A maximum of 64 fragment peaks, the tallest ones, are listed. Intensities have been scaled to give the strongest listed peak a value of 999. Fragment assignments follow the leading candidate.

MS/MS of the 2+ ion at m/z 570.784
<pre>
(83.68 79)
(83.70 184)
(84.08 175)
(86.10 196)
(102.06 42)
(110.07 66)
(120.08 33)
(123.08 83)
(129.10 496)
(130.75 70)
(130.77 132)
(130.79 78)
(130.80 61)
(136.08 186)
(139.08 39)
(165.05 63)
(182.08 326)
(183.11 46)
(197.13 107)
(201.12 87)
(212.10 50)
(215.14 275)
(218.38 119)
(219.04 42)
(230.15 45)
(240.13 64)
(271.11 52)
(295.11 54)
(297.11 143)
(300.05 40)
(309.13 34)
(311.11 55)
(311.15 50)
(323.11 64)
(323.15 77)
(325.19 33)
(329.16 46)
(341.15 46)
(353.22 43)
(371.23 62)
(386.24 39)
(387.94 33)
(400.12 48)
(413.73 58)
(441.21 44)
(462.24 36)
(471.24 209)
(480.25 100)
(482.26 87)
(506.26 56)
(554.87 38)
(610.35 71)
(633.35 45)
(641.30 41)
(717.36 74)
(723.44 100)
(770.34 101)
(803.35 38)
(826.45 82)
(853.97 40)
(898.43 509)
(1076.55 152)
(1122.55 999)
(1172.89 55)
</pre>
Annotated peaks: 182.08 [y1 +Y], 297.11 [y2 +D], 400.12 [y3 +C], 641.30 [y5 +KI], 770.34 [y6 +E], 898.43 [y7 +K], 506.26 [y8^2 +I], 371.23 [b3 +EIK], 480.25 [b8^2], 441.21 [y7-NH3^2], 353.22 [b3-H2O], 482.26 [b4-H2O], 610.35 [b5-H2O], 723.44 [b6-H2O], 826.45 [b7-H2O], 413.73 [b7-H2O^2], 471.24 [b8-H2O^2], 102.06 [a1], 215.14 [a2], 386.24 [internal-KEK], 84.08 [imm K-NH3], 86.10 [imm L/I], 136.08 [imm Y]
Sequences that fit: {"EIKEKICDY": "confident, 99%"}
Elemental formula: C50H81N11O17S; Calculated monoisotopic mass: 1139.5533 Da; Explained intensity: 43%; Backbone bonds with an ion: 7 of 8; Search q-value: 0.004; Protein's organism: Homo sapiens; Observed mass: 1139.553 Da; Residues the ladder does not order: K5-I6

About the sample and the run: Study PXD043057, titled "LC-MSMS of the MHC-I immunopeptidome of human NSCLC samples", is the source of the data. This one is from Homo sapiens. Protease treatment was omitted before the peptides were measured. The experiment used orbitrap as its mass spectrometer.